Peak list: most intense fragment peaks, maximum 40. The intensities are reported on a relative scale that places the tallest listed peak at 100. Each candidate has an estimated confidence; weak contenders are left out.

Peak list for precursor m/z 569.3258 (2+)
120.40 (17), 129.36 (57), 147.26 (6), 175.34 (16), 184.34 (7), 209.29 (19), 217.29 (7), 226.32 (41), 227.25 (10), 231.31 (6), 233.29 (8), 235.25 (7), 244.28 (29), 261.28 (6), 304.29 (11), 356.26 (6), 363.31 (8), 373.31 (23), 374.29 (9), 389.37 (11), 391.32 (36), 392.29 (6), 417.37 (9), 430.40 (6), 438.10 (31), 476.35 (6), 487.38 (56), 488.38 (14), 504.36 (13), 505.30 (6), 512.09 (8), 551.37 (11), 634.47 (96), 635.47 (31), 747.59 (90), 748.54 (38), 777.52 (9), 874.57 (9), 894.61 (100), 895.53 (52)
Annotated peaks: 175.34 -> y1 | 430.40 -> y4 | 487.38 -> y5 | 634.47 -> y6 | 747.59 -> y7 | 894.61 -> y8 | 512.09 -> y9++ | 391.32 -> b3 | 504.36 -> b4 | 226.32 -> b2-H2O | 373.31 -> b3-H2O | 874.57 -> b8-H2O | 363.31 -> a3 | 476.35 -> a4 | 244.28 -> b2 or y5++ | 392.29 -> b3 isotope | 488.38 -> y5 isotope | 635.47 -> y6 isotope | 748.54 -> y7 isotope | 895.53 -> y8 isotope
Best candidate: DKFLFGAIAR
Confidence: high, 99%
PTMs: none
Molecular formula: C54H84N14O13
Bond coverage: 7 of 9
Observed mass: 1136.637 Da
Residues whose order the peaks leave open: A7-A9

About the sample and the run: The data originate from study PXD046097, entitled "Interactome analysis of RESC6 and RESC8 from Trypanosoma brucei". The material is from Trypanosoma brucei. The sample: strain: procyclic form 29-13; material: mitochondrial extract; extract: streptavidin pulldown of biotinylated proteins; genotype: RESC6-TurboID, RESC14 RNAi. The proteins were cleaved with trypsin. Instrument: Orbitrap Fusion Lumos, HCD. Fragment m/z values are accurate only to about 0.5.